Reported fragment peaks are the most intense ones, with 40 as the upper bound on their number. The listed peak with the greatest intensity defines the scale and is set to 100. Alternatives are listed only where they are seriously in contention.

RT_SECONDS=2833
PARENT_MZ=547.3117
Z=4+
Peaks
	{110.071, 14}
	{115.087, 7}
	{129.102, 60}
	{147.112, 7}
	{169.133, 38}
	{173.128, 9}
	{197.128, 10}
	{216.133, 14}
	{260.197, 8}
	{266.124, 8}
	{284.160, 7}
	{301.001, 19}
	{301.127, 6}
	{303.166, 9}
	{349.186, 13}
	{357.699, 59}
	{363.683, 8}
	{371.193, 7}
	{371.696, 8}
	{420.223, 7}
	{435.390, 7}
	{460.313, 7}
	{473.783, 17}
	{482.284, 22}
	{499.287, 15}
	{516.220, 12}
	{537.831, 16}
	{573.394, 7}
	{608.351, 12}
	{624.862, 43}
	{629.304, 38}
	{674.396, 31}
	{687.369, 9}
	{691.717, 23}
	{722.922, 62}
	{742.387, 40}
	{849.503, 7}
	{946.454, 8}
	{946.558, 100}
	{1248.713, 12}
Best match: LSYHQLPVSSKPFEIK[Lactyl]LK
How sure: fairly confident
Modified residues: lactylation on K16 | Elemental formula: C103H164N24O28 | Monoisotopic mass: 2185.2147 Da | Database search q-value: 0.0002 | Precursor neutral mass: 2185.218 Da | Order not fixed by the main ion series: S2-Y3, H4-Q5, F13-E14
Matched peaks: imm H 110.071, y1-18 129.102, y1 147.112, internal PV-28 169.133, a2 173.128, internal PV 197.128, internal SK 216.133, y2 260.197, internal HQ 266.124, internal PVS 284.160, internal YH 301.127, internal SSK 303.166, internal PVSS 371.193, b6^2 371.696, b7^2 420.223, y3 460.313, y7^2 473.783, y12^3 482.284, internal PVSSK 499.287, internal SYHQ 516.220, y8^2 537.831, y4 573.394, y15^3 608.351, y10^2 624.862, b5 629.304, y11^2 674.396, internal PFEIK[Lactyl] 687.369, y17^3 691.717, y12^2 722.922, b6 742.387, y6 849.503, y7 946.558, y10 1248.713

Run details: This sample is of Frankliniella sp. BIOUG14947-G11 origin. Survey of lysine lactylation across the proteome of the western flower thrips, a vector of plant viruses. Whole thrips proteins were digested and lactylated peptides were enriched with an anti-lactyllysine antibody; there are no experimental groups. The sample: material: whole insect; extract: anti-lactyllysine immunoaffinity enrichment. Proteins were subjected to digestion with trypsin. Fragmentation was carried out by HCD, with Q Exactive HF as the instrument.